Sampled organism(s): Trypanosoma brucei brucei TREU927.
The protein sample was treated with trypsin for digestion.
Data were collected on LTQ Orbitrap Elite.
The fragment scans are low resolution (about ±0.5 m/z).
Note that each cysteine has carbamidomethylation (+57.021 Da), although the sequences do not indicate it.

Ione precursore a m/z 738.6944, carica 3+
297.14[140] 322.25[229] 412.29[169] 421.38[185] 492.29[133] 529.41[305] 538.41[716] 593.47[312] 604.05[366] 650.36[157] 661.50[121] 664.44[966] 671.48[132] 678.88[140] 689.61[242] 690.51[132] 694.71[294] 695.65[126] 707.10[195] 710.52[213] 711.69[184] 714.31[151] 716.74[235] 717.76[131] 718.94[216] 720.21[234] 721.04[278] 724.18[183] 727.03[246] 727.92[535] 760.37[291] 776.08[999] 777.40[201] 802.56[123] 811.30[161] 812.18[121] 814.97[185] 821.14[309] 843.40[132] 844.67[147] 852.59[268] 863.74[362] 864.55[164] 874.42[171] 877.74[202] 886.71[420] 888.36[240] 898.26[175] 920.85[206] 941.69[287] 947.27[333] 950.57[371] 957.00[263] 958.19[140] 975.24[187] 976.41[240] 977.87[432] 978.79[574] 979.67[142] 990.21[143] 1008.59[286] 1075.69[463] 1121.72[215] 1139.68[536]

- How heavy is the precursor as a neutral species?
  Neutral mass: 2213.061 Da; formula: (m/z − 1.00728) × 3.

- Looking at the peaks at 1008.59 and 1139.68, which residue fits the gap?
  The difference is 131.09, which corresponds to methionine (M), residue mass 131.04.

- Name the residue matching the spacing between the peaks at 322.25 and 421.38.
  Gap: 99.13 | Match: valine (V) | Residue mass: 99.07

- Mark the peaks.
  y2 (322.25), y3 (421.38), y4 (492.29), y10^2 (538.41), y5 (593.47), y11^2 (604.05), y6 (664.44), y13^2 (727.92), b8 (760.37), b15^2 (776.08), y7 (777.40), y15^2 (821.14), b9-H2O (843.40), y16^2 (886.71), b19^2 (947.27), y17^2 (950.57), y9 (978.79), y9 iso1 (979.67), b10 (1008.59), y10 (1075.69), b11 (1139.68)

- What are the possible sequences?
  GASVQMGETFMPSNIATAVFR, very strong, 99%

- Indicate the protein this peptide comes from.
  Superoxide dismutase, putative (Tb06.4F7.290, Q586A1), residues 16 to 36.

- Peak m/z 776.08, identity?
  Peak m/z 776.08 -> b15^2: the first 15 residues (GASVQMGETFMPSNI), charge 2+.

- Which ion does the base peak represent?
  What appears at m/z 776.08 is b15^2, namely the first 15 residues (GASVQMGETFMPSNI), charge 2+.

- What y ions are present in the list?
  y2, y3, y4, y5, y6, y7, y9, y10, y11, y13, y15, y16 and y17.